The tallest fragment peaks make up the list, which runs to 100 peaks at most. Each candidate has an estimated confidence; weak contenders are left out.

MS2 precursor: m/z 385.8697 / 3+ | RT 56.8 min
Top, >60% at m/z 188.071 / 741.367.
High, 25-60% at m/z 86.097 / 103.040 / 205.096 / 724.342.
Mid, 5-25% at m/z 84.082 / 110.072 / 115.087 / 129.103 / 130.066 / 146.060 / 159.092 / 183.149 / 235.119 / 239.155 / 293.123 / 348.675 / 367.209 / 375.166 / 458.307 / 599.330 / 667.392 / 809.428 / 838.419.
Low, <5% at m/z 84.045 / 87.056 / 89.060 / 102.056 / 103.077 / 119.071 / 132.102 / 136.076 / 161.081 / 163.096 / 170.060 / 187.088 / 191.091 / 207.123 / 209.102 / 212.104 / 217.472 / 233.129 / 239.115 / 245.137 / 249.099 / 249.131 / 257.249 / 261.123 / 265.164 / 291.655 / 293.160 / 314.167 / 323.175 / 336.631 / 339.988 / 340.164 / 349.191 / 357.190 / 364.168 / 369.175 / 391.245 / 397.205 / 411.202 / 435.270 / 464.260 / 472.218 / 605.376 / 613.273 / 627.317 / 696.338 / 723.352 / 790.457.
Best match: KTHPYNPLW
Certainty: very high, 99%
Elemental formula: C56H78N14O13; Monoisotopic mass: 1154.5873 Da; Intensity explained: 42%; Bonds covered: 6 of 8; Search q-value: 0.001; Neutral mass: 1154.587 Da
Matched peaks:
  84.082 imm. K-NH3
  86.097 imm. L/I
  87.056 imm. N
  110.072 imm. H
  136.076 imm. Y
  159.092 imm. W
  187.088 y1-H2O
  205.096 y1
  314.167 b5²⁺
  367.209 b3
  375.166 int PYN
  411.202 b7-NH3²⁺
  464.260 b4
  472.218 int PYNP
  599.330 a5
  627.317 b5
  723.352 b6-H2O
  724.342 b6-NH3
  741.367 b6
  838.419 b7

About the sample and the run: Sample origin: Homo sapiens. Conditions of this sample: extract: MHC class I immunoprecipitated peptides. These peptides were analyzed without prior protease digestion. Run on orbitrap.